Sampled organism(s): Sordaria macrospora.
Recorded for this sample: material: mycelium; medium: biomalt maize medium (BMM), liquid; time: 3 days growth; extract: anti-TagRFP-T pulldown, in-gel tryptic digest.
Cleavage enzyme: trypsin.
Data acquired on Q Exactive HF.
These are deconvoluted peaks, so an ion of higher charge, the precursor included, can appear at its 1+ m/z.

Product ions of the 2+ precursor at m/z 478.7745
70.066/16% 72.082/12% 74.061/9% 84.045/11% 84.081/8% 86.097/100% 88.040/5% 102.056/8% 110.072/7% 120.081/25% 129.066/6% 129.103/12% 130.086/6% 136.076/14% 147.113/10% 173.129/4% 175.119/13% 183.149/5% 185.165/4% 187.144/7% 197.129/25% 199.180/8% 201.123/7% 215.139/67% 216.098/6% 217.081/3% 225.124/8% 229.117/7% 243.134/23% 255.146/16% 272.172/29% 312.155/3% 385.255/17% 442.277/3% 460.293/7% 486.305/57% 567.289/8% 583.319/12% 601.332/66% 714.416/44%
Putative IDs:
1. ELLDTLPR: near certain, 99%
Elemental formula: C42H73N11O14 | Matched intensity: 74% | Cleavages seen: 6 of 7 | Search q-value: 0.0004 | Protein match: N-acetyltransferase domain-containing protein (SMACR_01258, A0A8S8ZUM6) | Protein positions: 296-303 | Organism: Sordaria macrospora | Precursor neutral mass: 955.534 Da | Order taken from the database: E1-L2
Fragment ions: immonium P = 70.066, immonium T = 74.061, immonium E-H2O = 84.045, immonium L/I = 86.097, immonium D = 88.040, a(1) = 102.056, y(1) = 175.119, internal-LD-CO = 201.123, a(2) = 215.139, internal-DT = 217.081, b(2)-H2O = 225.124, internal-LD = 229.117, b(2) = 243.134, y(2)-NH3 = 255.146, y(2) = 272.172, y(3) = 385.255, y(4) = 486.305, y(5)-H2O = 583.319, y(5) = 601.332, y(6) = 714.416